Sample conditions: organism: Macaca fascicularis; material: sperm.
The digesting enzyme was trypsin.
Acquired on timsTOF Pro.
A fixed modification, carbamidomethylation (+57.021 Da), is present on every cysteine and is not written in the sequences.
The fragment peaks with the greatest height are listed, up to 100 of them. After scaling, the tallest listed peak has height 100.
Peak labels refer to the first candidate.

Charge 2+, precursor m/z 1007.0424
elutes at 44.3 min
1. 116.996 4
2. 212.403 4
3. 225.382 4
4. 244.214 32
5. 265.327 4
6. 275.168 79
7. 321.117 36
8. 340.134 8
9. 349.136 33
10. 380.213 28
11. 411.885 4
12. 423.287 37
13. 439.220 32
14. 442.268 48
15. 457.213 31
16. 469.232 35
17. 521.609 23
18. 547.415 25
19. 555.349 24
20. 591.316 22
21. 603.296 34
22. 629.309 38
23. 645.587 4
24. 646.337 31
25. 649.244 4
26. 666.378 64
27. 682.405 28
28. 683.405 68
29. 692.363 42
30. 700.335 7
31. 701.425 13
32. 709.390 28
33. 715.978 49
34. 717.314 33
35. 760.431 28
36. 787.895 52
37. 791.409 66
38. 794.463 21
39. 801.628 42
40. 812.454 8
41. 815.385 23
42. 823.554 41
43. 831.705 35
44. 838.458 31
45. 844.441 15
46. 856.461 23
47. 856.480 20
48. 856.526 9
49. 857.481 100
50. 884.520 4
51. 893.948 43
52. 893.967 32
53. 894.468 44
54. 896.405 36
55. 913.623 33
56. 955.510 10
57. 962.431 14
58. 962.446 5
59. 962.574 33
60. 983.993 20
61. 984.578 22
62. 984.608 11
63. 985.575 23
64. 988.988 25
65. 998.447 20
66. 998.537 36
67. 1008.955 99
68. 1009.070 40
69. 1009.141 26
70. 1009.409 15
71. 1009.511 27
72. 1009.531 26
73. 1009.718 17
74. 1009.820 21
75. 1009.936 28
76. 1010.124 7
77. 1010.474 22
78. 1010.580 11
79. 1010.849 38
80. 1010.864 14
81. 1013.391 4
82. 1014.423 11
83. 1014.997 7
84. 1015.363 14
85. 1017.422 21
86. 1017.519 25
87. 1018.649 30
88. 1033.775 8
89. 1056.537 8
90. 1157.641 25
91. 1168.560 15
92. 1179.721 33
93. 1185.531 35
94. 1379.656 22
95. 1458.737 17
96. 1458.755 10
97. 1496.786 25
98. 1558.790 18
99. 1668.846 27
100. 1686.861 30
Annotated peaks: 275.168 y2 | 646.337 y5 | 856.480 y7 | 984.578 y8 | 1458.755 y11 | 893.967 y14^2 | 555.349 b5 | 683.405 b6 | 1157.641 b9 | 1496.786 b12 | 629.309 y5-NH3 | 838.458 y7-H2O | 1668.846 y13-NH3 | 666.378 b6-NH3 | 998.537 precursor-NH3^2 | 442.268 internal ITIN | 894.468 y14^2 isotope | 985.575 y8 isotope
Best candidate: LITINQQW[Dioxidation]KPIEELQK
Chance of being right: 85%
Other candidates: something unlisted 15%
Formula: C91H149N23O28
Calculated mass: 2012.0942 Da
Mass error: -11.9 ppm
Matched intensity: 24%
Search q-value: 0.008
Precursor neutral mass: 2012.070 Da